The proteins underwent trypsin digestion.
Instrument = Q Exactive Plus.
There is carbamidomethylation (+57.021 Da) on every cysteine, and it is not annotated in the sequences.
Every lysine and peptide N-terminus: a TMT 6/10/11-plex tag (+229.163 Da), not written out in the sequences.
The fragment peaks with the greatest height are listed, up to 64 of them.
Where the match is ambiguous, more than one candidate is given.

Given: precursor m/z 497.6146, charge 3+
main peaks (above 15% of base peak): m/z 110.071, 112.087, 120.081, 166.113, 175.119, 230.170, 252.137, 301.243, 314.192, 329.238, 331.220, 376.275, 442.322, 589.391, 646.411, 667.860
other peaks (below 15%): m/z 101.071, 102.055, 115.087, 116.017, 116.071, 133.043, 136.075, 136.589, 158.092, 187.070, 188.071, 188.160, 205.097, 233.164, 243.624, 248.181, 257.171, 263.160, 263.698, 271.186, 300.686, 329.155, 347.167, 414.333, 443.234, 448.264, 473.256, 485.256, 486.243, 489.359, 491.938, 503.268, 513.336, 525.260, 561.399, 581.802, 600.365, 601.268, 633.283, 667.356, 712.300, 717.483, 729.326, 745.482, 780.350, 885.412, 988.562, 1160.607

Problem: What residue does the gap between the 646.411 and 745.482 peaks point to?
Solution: Gap 99.071: valine (V), residue mass 99.068.

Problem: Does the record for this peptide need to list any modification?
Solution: None.

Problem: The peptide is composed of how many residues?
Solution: The peptide is 11 residues long.

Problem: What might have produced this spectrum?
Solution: VIFGVQDGDRR - 0.99

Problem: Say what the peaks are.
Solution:
ion	m/z
immonium Q	101.07
immonium R-17	112.09
immonium F	120.08
y1-17	158.09
y2^2	166.11
y1	175.12
internal FG	205.10
whole tag	230.17
y4-17^2	243.62
y4^2	252.14
a1	301.24
y2-17	314.19
internal GDR	329.16
b1	329.24
y2	331.22
b2	442.32
y4-18	485.26
y4-17	486.24
precursor-17^3	491.94
y4	503.27
y9^2	525.26
a3	561.40
y10^2	581.80
b3	589.39
y5-17	601.27
b4	646.41
a5	717.48
y6-17	729.33
b5	745.48
y8-17	885.41
b7	988.56
b9	1160.61

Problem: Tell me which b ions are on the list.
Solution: b1, b2, b3, b4, b5, b7 and b9.

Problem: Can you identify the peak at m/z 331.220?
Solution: m/z 331.220 is identified as y2, representing the last 2 residues (RR), charge 1+.